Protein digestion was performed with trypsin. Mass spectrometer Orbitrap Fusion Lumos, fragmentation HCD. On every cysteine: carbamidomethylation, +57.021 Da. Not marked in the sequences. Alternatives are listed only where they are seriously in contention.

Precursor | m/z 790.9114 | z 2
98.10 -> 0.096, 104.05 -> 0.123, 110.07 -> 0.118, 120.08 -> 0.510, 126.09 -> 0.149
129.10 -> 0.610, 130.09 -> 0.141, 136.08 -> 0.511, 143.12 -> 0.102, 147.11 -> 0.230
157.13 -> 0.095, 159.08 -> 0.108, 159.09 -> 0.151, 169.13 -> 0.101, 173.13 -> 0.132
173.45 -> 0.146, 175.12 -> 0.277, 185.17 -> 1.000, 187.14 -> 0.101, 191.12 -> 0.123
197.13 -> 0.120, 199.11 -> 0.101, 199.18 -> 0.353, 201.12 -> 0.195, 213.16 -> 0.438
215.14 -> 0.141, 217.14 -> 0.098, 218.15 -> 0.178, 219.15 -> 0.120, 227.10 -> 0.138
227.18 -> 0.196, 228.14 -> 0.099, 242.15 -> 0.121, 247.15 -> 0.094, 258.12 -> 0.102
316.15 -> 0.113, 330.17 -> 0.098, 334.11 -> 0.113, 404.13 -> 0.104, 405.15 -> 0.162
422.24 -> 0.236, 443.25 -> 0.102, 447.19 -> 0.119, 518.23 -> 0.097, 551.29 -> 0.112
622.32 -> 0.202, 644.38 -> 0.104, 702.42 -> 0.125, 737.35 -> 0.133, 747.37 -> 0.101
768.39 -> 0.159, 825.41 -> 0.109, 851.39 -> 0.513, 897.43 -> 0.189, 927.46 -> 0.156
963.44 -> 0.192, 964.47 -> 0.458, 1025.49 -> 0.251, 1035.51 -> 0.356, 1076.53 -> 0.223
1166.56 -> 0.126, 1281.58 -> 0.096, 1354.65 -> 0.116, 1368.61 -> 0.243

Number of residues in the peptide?
Number of residues: 13.

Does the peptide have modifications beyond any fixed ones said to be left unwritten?
Modifications to report: none.

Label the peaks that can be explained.
imm Y 136.08 | a2 199.18 | y1 175.12 | y8 1025.49 | b2 227.18 | y7 897.43 | y6 768.39 | y11 1354.65 | b4 443.25

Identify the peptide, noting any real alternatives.
LLTDIQESYTELR (confidence 99%)
Apparently also in the isolation window: VLSDMAINDAEGFAK/2 at m/z 790.88, with y1 147.11 | b2 213.16 | y2 218.15 | y4 422.24 | y5 551.29 | y6 622.32 | y7 737.35 | y8 851.39 | y9 964.47 | y10 1035.51 | y11 1166.56 | y12 1281.58 | y13 1368.61